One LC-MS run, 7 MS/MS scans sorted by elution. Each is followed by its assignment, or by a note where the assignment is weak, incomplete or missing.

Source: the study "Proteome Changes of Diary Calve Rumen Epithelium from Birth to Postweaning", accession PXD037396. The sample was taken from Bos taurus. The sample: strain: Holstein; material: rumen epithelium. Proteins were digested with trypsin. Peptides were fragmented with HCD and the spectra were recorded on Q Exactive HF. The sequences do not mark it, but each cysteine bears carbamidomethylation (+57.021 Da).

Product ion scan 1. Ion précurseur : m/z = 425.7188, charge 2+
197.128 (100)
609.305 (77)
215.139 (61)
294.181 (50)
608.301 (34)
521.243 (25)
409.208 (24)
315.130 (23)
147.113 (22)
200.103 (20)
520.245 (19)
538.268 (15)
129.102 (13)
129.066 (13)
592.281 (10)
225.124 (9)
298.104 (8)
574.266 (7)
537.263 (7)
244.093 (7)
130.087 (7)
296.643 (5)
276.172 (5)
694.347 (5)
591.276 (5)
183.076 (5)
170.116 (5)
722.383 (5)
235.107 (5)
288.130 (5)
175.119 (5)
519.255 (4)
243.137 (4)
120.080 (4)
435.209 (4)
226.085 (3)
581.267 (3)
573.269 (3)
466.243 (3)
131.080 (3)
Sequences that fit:
1) EIAQDFK (90%)
Marked peaks: 120.080 -> immonium F, 129.102 -> y1-H2O, 130.087 -> y1-NH3, 147.113 -> y1, 215.139 -> a2, 225.124 -> b2-H2O, 243.137 -> b2, 276.172 -> y2-H2O, 294.181 -> y2, 315.130 -> internal AQD, 409.208 -> y3, 519.255 -> y4-H2O, 520.245 -> y4-NH3, 537.263 -> y4, 591.276 -> y5-NH3, 608.301 -> y5

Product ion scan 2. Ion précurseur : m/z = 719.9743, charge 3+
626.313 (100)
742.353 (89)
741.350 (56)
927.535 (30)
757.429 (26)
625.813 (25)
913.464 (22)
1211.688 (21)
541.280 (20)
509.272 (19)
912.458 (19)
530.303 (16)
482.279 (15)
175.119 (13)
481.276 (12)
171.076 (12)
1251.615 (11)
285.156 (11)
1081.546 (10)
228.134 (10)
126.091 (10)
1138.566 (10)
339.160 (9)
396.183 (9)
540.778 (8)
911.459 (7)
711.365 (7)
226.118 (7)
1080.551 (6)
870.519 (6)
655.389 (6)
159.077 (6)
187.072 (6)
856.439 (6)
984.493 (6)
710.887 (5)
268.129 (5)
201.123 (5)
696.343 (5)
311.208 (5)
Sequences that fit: unknown

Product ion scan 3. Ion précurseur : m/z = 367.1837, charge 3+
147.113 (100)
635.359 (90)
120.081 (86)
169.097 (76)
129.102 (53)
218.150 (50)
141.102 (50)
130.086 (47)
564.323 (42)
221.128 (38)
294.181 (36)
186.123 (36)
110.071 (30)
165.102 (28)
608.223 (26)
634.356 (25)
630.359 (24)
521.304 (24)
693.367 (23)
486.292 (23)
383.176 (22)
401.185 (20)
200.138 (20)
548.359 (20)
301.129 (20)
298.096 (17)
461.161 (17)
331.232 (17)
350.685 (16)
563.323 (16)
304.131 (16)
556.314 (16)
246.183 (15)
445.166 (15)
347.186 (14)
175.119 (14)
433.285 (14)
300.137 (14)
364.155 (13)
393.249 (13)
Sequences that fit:
1) VFCHYFVK (99%)
Protein: Large ribosomal subunit protein uL22m (MRPL22, Q3SZX5)
Marked peaks: 110.071 -> immonium H, 120.081 -> immonium F, 129.102 -> y1-H2O, 130.086 -> y1-NH3, 147.113 -> y1, 246.183 -> y2, 347.186 -> y5++, 393.249 -> y3, 445.166 -> internal FCH, 461.161 -> internal CHY, 556.314 -> y4, 693.367 -> y5

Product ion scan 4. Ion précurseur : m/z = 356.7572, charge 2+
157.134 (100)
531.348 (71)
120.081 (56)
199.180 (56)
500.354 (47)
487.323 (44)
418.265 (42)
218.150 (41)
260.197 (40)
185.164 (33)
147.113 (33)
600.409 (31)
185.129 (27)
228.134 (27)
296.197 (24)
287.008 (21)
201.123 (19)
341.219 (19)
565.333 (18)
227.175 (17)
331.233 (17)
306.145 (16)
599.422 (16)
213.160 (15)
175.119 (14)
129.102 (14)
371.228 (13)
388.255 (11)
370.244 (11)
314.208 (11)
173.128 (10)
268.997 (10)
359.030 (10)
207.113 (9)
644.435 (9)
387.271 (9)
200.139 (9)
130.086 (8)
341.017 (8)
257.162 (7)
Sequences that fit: no reliable match

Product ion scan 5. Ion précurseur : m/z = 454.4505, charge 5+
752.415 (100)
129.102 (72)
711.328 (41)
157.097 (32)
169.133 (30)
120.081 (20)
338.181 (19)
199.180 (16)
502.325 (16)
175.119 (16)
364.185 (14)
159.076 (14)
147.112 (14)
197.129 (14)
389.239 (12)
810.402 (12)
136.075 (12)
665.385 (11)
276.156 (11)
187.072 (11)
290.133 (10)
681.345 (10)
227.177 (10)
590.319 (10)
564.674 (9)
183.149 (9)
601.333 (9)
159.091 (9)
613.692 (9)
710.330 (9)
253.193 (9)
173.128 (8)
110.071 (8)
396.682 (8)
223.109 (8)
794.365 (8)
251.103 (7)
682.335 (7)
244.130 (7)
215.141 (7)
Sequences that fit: unidentified
A peptide near this m/z would explain some peaks: GVSYLLEK, 2+, precursor 454.76. Ions: 147.112 -> y1, 157.097 -> b2, 244.130 -> b3, 276.156 -> y2, 389.239 -> y3, 502.325 -> y4, 665.385 -> y5, 752.415 -> y6

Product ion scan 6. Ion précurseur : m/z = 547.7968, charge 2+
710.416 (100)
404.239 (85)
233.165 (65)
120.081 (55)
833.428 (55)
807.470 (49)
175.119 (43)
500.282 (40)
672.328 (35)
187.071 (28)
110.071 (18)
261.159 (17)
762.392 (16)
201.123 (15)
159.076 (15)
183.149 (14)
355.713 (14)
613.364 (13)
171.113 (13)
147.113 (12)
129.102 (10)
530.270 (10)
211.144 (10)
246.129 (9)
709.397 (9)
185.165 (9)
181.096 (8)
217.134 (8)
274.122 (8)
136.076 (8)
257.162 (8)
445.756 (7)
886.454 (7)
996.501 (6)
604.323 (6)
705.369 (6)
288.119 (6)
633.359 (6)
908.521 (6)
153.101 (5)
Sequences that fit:
1) GETPPLPLDR (99%)
Protein: Polyunsaturated fatty acid lipoxygenase ALOX15 (ALOX15B, F1MXW0)
Marked peaks: 159.076 -> a2, 175.119 -> y1, 183.149 -> internal PL-CO, 187.071 -> b2, 211.144 -> internal PL, 288.119 -> b3, 355.713 -> y6++, 404.239 -> y7++, 445.756 -> y8-H2O++, 500.282 -> y4, 613.364 -> y5, 633.359 -> internal PPLPLD, 710.416 -> y6, 807.470 -> y7, 908.521 -> y8

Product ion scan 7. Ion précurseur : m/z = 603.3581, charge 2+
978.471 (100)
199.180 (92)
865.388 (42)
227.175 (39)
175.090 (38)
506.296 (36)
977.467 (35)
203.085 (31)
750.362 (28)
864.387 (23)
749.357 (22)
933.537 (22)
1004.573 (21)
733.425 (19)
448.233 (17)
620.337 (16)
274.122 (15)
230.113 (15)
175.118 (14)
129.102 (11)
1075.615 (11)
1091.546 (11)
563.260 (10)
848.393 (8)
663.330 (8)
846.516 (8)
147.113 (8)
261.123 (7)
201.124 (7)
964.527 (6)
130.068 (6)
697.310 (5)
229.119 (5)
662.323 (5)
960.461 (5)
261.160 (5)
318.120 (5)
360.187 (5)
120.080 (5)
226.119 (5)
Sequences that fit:
1) KLFLEIVSEK (60%)
Marked peaks: 120.080 -> immonium F, 129.102 -> y1-H2O, 147.113 -> y1, 964.527 -> y8
Further peaks fit a co-eluting peptide: IILDSVDLCR, 2+, precursor 602.32. Ions: 175.118 -> y1, 227.175 -> b2, 448.233 -> y3, 563.260 -> y4, 749.357 -> y6, 864.387 -> y7, 977.467 -> y8